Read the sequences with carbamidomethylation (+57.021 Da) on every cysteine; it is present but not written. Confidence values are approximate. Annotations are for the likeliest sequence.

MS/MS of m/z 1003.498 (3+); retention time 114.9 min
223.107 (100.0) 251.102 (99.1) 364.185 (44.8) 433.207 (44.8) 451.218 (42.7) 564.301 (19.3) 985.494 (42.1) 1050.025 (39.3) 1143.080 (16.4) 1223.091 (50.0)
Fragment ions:
- 985.494: y18++
- 1050.025: y19++
- 1143.080: y21++
- 1223.091: y22++
- 251.102: b2
- 364.185: b3
- 451.218: b4
- 564.301: b5
- 433.207: b4-H2O
- 223.107: a2
Call: SYLSLCSVEGGMEIEELAVERPEALAR, probability 90%
Calculated monoisotopic mass: 3007.4631 Da; Measured neutral mass: 3007.472 Da; Residues whose order the peaks leave open: S1-Y2, S7-V8, G10-R27

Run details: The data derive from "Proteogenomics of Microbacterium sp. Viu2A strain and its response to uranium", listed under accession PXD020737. The sample analysed here came from Microbacterium sp. Experimental condition: strain: Viu2A. The digestion used trypsin. Measured on Q Exactive HF.